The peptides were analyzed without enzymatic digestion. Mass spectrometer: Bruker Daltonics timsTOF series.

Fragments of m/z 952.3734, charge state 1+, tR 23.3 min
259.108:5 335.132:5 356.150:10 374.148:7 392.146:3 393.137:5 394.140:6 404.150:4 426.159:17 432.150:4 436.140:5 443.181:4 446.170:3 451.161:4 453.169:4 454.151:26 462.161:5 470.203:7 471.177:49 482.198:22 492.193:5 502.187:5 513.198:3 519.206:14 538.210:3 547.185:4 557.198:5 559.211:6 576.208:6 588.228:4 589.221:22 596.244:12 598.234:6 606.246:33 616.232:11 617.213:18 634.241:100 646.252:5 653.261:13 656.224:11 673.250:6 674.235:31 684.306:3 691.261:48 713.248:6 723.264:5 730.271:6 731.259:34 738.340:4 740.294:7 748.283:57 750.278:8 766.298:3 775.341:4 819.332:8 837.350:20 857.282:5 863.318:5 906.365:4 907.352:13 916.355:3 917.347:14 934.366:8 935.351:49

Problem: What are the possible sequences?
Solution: DPSGNYGGW
Chance of being right: 99%
Next best: none

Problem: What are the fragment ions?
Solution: 335.132 (internal GNY) | 356.150 (internal PSGN) | 443.181 (a5) | 453.169 (b5-H2O) | 454.151 (b5-NH3) | 471.177 (b5) | 482.198 (y4) | 596.244 (y5) | 606.246 (a6) | 616.232 (b6-H2O) | 617.213 (b6-NH3) | 634.241 (b6) | 653.261 (y6) | 673.250 (b7-H2O) | 674.235 (b7-NH3) | 691.261 (b7) | 723.264 (y7-NH3) | 730.271 (b8-H2O) | 731.259 (b8-NH3) | 740.294 (y7) | 748.283 (b8) | 819.332 (y8-H2O) | 837.350 (y8) | 934.366 (prec-H2O) | 935.351 (prec-NH3)

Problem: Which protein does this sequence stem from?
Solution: Proteasome subunit alpha type-4 (PSMA4, P25789), residues 151 to 159.

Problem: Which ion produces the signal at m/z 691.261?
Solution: It is b7 at m/z 691.261: the first 7 residues (DPSGNYG), charge 1+.

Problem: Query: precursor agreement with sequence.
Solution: Expected m/z 952.3795; deviation -6.4 ppm.

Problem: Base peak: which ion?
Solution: Peak m/z 634.241 -> b6: the first 6 residues (DPSGNY), charge 1+.